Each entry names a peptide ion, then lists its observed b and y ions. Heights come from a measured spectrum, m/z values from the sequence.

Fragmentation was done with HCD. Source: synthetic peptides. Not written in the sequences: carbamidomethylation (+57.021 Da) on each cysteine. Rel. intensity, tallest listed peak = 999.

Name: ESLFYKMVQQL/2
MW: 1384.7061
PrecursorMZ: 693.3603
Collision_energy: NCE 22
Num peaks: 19
132.102 150 y1
217.082 190 b2
260.160 889 y2
330.166 290 b3
388.219 370 y3
477.234 300 b4
563.784 100 b9 2+
585.323 90 y9 2+
618.328 110 y5
627.813 799 b10 2+
640.298 190 b5
746.423 430 y6
899.433 140 b7
909.486 879 y7
998.502 719 b8
1056.555 639 y8
1126.560 999 b9
1169.639 180 y9
1254.619 60 b10

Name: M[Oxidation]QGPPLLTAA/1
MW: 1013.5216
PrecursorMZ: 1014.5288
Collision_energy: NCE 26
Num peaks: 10
276.101 50 b2
333.123 70 b3
430.175 30 b4
585.361 40 y6
640.312 380 b6
682.413 999 y7
739.435 330 y8
753.396 569 b7
854.444 210 b8
925.481 210 b9

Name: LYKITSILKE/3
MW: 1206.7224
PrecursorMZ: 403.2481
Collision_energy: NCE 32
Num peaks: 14
148.060 160 y1
276.155 999 y2
277.155 150 b2
389.239 470 y3
405.250 240 b3
466.295 120 y8 2+
502.324 50 y4
518.334 120 b4
547.826 60 y9 2+
589.356 150 y5
690.403 300 y6
706.413 150 b6
803.487 380 y7
819.497 50 b7

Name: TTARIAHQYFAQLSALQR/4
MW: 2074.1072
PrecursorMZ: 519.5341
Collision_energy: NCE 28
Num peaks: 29
175.119 70 y1
208.634 30 y3 2+
244.153 20 y4 2+
287.669 70 y5 2+
303.178 150 y2
344.211 40 y6 2+
397.209 30 b10 3+
416.262 330 y3
420.888 30 b11 3+
440.243 130 b8 2+
463.574 30 b12 3+
487.299 509 y4
501.269 40 b13 3+
521.775 280 b9 2+
530.279 80 b14 3+
543.325 10 b5
574.331 849 y5
595.309 440 b10 2+
614.362 30 b6
630.828 719 b11 2+
687.415 260 y6
694.857 999 b12 2+
751.399 200 b13 2+
794.915 20 b14 2+
815.473 10 y7
830.434 10 b15 2+
879.480 30 b8
1042.543 20 b9
1260.648 10 b11